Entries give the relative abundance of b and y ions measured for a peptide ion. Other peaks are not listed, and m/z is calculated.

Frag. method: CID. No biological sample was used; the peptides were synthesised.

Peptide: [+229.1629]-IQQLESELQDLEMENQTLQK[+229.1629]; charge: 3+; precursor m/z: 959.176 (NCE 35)
343.254;17% [b1]
376.276;100% [y1]
471.313;4% [b2]
504.334;96% [y2]
599.371;21% [b3]
610.829;4% [y8++]
617.418;71% [y3]
675.350;12% [y9++]
712.456;12% [b4]
718.466;71% [y4]
789.406;8% [y11++]
841.498;42% [b5]
846.525;37% [y5]
853.435;12% [y12++]
928.530;12% [b6]
974.498;17% [y14++]
1057.573;33% [b7]
1089.610;25% [y7]
1139.078;4% [y17++]
1170.657;21% [b8]
1220.651;29% [y8]
1298.715;46% [b9]
1349.693;8% [y9]
1413.742;25% [b10]
1526.826;42% [b11]
1655.869;37% [b12]
1786.909;8% [b13]
1915.952;4% [b14]

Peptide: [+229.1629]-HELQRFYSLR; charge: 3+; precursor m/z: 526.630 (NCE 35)
175.119;14% [y1]
248.639;2% [b2++]
288.203;3% [y2]
305.182;6% [b3++]
343.187;1% [y5++]
367.229;20% [b1]
369.211;8% [b4++]
375.235;11% [y3]
421.238;5% [y6++]
447.261;26% [b5++]
485.267;3% [y7++]
496.272;50% [b2]
538.298;18% [y4]
541.809;100% [y8++]
602.327;17% [b7++]
606.330;15% [y9++]
609.356;18% [b3]
645.843;67% [b8++]
685.367;35% [y5]
702.385;50% [b9++]
737.414;6% [b4]
1290.679;1% [b8]

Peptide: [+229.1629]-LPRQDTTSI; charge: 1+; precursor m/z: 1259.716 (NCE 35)
596.408;7% [b3]
664.315;4% [y6]
724.467;5% [b4]
839.494;100% [b5]
917.469;14% [y8]
940.541;4% [b6]
1041.589;3% [b7]
1128.621;9% [b8]

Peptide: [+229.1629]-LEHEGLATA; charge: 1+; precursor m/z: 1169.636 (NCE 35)
343.254;2% [b1]
472.297;21% [b2]
609.356;28% [b3]
698.347;12% [y7]
738.398;50% [b4]
795.420;33% [b5]
827.389;5% [y8]
908.504;91% [b6]
979.541;100% [b7]
1080.589;28% [b8]

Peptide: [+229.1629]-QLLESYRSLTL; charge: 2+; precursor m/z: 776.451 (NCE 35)
233.150;2% [y2]
358.229;40% [b1]
376.719;3% [y6++]
471.313;33% [b2]
541.298;2% [y9++]
560.322;39% [b7++]
584.397;31% [b3]
589.367;16% [y5]
597.840;15% [y10++]
603.838;14% [b8++]
660.380;24% [b9++]
710.904;100% [b10++]
713.440;56% [b4]
752.430;14% [y6]
800.472;16% [b5]
839.462;54% [y7]
963.535;10% [b6]
968.505;33% [y8]
1081.589;40% [y9]
1119.636;1% [b7]
1194.673;47% [y10]
1319.752;4% [b9]

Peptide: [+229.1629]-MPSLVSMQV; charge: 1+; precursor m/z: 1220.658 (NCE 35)
361.211;6% [b1]
458.263;2% [b2]
545.295;10% [b3]
563.286;1% [y5]
658.380;31% [b4]
757.448;60% [b5]
844.480;33% [b6]
860.455;33% [y8]
975.520;36% [b7]
1103.579;100% [b8]

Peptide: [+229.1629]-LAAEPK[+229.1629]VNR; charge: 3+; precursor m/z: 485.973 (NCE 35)
175.119;11% [y1]
289.162;1% [y2]
343.254;9% [b1]
373.248;1% [y4++]
388.230;2% [y3]
414.291;17% [b2]
421.774;100% [y5++]
521.814;7% [y7++]
534.845;22% [b6++]
557.333;21% [y8++]
584.379;20% [b7++]
614.371;59% [b4]
641.400;57% [b8++]
842.541;3% [y5]

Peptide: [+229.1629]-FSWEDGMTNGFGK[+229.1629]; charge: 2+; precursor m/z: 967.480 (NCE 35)
376.276;17% [y1]
377.239;8% [b1]
433.297;8% [y2]
464.271;8% [b2]
580.366;5% [y3]
637.387;44% [y4]
650.350;6% [b3]
735.848;3% [y11++]
751.430;11% [y5]
779.393;23% [b4]
852.478;8% [y6]
894.419;100% [b5]
951.441;10% [b6]
983.518;2% [y7]
1040.540;62% [y8]
1082.481;11% [b7]
1155.567;11% [y9]
1183.529;6% [b8]
1284.609;4% [y10]
1297.572;10% [b9]
1354.594;1% [b10]
1470.688;4% [y11]
1501.662;5% [b11]
1557.720;14% [y12]
1558.683;10% [b12]

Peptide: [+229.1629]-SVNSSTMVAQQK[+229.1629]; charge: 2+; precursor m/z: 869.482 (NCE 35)
317.202;19% [b1]
376.276;38% [y1]
416.271;18% [b2]
504.334;35% [y2]
530.314;31% [b3]
561.313;3% [y8++]
604.829;3% [y9++]
617.346;21% [b4]
632.393;40% [y3]
661.850;2% [y10++]
703.430;98% [y4]
704.378;51% [b5]
711.385;2% [y11++]
802.498;56% [y5]
805.425;79% [b6]
933.539;28% [y6]
936.466;61% [b7]
1034.587;34% [y7]
1035.534;100% [b8]
1106.571;49% [b9]
1121.619;31% [y8]
1208.651;26% [y9]
1234.630;33% [b10]
1322.694;46% [y10]
1362.688;27% [b11]
1421.762;15% [y11]

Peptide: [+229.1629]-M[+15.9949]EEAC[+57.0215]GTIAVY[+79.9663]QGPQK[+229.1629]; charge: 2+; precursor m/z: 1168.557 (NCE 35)
376.276;2% [y1]
601.387;3% [y3]
635.291;1% [b3]
658.409;4% [y4]
706.328;2% [b4]
786.467;2% [y5]
866.359;2% [b5]
923.380;1% [b6]
1024.428;2% [b7]
1029.497;8% [y6]
1128.565;32% [y7]
1137.512;100% [b8]
1199.602;6% [y8]
1208.549;2% [b9]
1307.617;3% [b10]
1312.686;1% [y9]
1470.755;1% [y11]

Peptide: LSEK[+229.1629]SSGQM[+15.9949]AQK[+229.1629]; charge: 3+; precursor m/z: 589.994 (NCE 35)
330.166;21% [b3]
344.216;6% [b4++]
361.707;15% [y4++]
376.276;52% [y1]
387.732;4% [b5++]
425.736;10% [y5++]
431.248;8% [b6++]
454.247;10% [y6++]
459.758;6% [b7++]
497.763;15% [y7++]
504.334;67% [y2]
523.788;23% [b8++]
541.279;54% [y8++]
575.371;75% [y3]
597.305;8% [b9++]
632.824;21% [b10++]
687.424;19% [b4]
696.853;19% [b11++]
719.908;12% [y9++]
722.407;25% [y4]
774.456;12% [b5]
784.429;4% [y10++]
850.465;100% [y5]
861.488;17% [b6]
907.487;6% [y6]
918.509;12% [b7]
1046.568;12% [b8]
1081.551;8% [y8]